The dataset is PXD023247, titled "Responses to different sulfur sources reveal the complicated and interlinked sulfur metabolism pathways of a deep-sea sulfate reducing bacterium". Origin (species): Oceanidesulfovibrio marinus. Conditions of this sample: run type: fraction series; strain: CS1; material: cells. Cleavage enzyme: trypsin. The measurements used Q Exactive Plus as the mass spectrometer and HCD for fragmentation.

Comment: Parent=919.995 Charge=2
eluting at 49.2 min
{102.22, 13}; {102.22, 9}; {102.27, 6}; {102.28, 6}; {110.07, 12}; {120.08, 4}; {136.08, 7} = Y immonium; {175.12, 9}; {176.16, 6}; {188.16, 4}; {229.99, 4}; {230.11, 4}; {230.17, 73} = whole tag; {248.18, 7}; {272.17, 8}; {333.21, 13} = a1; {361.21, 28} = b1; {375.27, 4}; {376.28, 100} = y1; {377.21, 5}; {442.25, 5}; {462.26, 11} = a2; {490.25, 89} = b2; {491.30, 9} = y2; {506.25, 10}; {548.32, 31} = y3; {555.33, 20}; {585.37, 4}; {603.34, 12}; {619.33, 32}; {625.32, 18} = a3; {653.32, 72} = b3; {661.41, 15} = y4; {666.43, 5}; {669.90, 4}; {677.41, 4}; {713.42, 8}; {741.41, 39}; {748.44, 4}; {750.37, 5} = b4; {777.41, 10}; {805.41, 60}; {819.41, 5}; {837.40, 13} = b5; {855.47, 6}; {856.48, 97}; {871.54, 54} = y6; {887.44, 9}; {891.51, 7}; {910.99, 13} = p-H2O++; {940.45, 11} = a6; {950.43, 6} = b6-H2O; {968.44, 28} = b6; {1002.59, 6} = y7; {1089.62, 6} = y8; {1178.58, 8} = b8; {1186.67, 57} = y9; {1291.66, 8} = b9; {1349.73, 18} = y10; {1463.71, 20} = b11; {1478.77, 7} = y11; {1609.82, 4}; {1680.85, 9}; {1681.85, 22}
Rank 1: [+229.1629]-MEYPSMPLLGDK[+229.1629]
Confidence: confident, 99%
Modifications: a TMT 6/10/11-plex tag on the N-terminus and a TMT 6/10/11-plex tag on K12; Calculated monoisotopic mass: 1837.9724 Da; Matched intensity: 60%; Bonds covered: 10 of 11; Source protein: Peroxiredoxin (DQK91_00535, A0A6P1ZPG7); Species: Oceanidesulfovibrio marinus; Stretches of unproven order: P7-L8